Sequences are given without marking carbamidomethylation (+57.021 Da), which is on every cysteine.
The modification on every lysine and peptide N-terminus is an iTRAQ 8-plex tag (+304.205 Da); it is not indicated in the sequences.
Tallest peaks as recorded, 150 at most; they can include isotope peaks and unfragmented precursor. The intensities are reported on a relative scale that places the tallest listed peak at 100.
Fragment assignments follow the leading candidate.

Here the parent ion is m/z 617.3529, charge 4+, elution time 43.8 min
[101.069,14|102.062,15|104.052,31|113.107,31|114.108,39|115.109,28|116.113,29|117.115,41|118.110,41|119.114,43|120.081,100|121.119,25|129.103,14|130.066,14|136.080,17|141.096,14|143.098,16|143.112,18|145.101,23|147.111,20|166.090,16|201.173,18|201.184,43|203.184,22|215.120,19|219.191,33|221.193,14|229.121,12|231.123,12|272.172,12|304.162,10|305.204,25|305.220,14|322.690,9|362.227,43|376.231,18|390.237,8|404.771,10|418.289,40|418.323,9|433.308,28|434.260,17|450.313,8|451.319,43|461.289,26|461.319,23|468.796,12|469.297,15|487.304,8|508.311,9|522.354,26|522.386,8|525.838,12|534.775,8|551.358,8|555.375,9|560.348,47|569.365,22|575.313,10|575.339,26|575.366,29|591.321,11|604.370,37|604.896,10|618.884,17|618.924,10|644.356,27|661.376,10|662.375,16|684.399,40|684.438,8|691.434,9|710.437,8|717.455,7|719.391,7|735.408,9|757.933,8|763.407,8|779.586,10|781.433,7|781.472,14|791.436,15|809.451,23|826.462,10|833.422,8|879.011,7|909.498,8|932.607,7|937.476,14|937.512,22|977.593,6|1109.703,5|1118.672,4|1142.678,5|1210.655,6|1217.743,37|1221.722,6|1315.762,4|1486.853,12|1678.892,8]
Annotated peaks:
ion	m/z
y1 +K	451.319
y2 +A	522.354
y4 +TS	710.437
b2^2 +AK	404.771
b3^2 +E	469.297
b4^2 +L	525.838
b5^2 +S	569.365
b7^2 +VM	684.399
b8^2 +F	757.933
b10^2 +IE	879.011
y1-H2O	433.308
b5-H2O^2	560.348
imm. M	104.052
tag reporter	113.107
tag reporter	114.108
tag reporter	115.109
tag reporter	116.113
tag reporter	117.115
tag reporter	118.110
tag reporter	119.114
tag reporter	121.119
Suggested sequence: AKELSVMFIETSAK (0.99)
Mods: only the fixed ones | Molecular formula: C90[13C]21H188N25[15N]3O31S | Precursor mass error: -20.5 ppm | Share of listed intensity explained: 31% | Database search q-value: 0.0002 | From protein: RAB6B, member RAS oncogene family (Rab6b, A0ABK0LP34) | Location: 145-158 | Observed mass: 2465.382 Da

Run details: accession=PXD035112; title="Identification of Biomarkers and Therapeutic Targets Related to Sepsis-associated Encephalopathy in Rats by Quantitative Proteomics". Source organism: Rattus norvegicus. The study looks for brain proteins altered in sepsis-associated encephalopathy in a rat model. Rats got cecal ligation and puncture (CLP) or sham surgery, whole brains were taken 24 h later, and pooled brain lysates from both groups were compared by isobaric-labelled quantitative proteomics. Sample conditions: strain: Sprague-Dawley; material: whole brain tissue; time: 24 h after surgery; mixed groups: cecal ligation and puncture sepsis and sham surgery. The peptides result from digestion with trypsin. The data come from TripleTOF 5600.